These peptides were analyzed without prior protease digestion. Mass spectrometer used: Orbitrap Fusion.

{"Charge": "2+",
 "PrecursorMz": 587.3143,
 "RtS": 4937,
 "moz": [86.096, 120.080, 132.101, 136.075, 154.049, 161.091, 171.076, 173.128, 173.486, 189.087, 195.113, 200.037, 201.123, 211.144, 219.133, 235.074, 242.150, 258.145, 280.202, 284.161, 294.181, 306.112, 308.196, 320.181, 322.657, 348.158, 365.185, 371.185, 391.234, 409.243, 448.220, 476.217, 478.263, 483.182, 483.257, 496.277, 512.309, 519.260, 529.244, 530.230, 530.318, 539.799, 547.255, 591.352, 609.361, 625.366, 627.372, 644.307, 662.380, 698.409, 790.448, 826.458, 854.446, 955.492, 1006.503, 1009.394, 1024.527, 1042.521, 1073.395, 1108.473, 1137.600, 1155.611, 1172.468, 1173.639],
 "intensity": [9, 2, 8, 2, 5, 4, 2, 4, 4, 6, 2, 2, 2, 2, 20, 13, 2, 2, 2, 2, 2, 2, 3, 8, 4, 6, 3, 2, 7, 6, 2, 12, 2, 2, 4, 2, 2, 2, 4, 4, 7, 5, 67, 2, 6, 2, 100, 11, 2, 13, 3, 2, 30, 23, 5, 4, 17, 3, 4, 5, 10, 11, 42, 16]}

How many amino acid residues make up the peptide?
11 amino acid residues.

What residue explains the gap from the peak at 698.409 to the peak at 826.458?
Observed 128.049, residue mass 128.059, matched to glutamine (Q).

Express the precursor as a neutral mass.
The value is 1172.614 Da, the product of (m/z − 1.00728) and 2.

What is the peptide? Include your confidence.
#1 SM(+15.99)LQAPPLTSL (99%)

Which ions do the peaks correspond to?
* 86.096 = immonium L/I
* 132.101 = y1
* 161.091 = int TS-28
* 171.076 = b2-64
* 189.087 = int TS
* 195.113 = int PP
* 201.123 = y2-18
* 211.144 = int PL
* 219.133 = y2
* 235.074 = b2
* 242.150 = int LQ
* 284.161 = b3-64
* 308.196 = int PPL
* 320.181 = y3
* 348.158 = b3
* 409.243 = int PPLT
* 448.220 = a4
* 476.217 = b4
* 483.257 = b5-64
* 496.277 = int PPLTS
* 512.309 = y5-18
* 519.260 = a5
* 529.244 = b5-18
* 530.230 = b5-17
* 530.318 = y5
* 547.255 = b5
* 609.361 = y6-18
* 627.372 = y6
* 644.307 = b6
* 698.409 = y7
* 790.448 = b8-64
* 826.458 = y8
* 854.446 = b8
* 955.492 = b9
* 1042.521 = b10

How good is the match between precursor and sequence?
Compared with the calculated m/z (587.3128), the error amounts to +2.5 ppm.

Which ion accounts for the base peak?
The ion y6 accounts for m/z 627.372: the last 6 residues (PPLTSL), charge 1+.

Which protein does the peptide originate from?
Cytoplasmic dynein 2 intermediate chain 2 (DYNC2I2, Q96EX3), residues 421 to 431.

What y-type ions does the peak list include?
y1, y2, y3, y5, y6, y7 and y8.